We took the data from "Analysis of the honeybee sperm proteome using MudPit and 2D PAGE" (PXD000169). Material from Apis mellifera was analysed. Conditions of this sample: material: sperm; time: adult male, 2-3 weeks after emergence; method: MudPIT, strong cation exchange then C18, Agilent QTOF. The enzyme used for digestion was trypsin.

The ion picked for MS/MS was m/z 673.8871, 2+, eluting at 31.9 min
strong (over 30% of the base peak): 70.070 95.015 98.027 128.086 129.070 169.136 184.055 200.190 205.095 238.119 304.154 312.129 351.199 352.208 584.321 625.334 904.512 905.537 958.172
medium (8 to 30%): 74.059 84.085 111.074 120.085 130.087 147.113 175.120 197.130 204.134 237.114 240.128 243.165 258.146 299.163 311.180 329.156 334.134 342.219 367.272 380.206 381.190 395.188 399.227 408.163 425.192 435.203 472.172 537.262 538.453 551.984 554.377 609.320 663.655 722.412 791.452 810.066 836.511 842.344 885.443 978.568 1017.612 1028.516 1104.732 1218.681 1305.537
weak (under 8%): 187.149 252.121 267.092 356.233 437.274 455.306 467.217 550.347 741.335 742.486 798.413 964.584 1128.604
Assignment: GANSLLELVVFGK
Est. probability: 0.99
Other contenders: none
Monoisotopic mass: 1345.7606 Da
Share of listed intensity explained: 22%
Cleavages seen: 8 of 12
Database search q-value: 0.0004
Precursor neutral mass: 1345.760 Da
Peptide ends: one end was not made by the enzyme
Identified fragments: {"y1 +K": 147.113, "y2 +G": 204.134, "y3 +F": 351.199, "y7": 791.452, "y8 +L": 904.512, "y9 +L": 1017.612, "y11 +NS": 1218.681, "b2 +GA": 129.070, "b8": 798.413, "y1-NH3": 130.087, "b4-H2O": 312.129, "b5-H2O": 425.192, "b10-H2O": 978.568}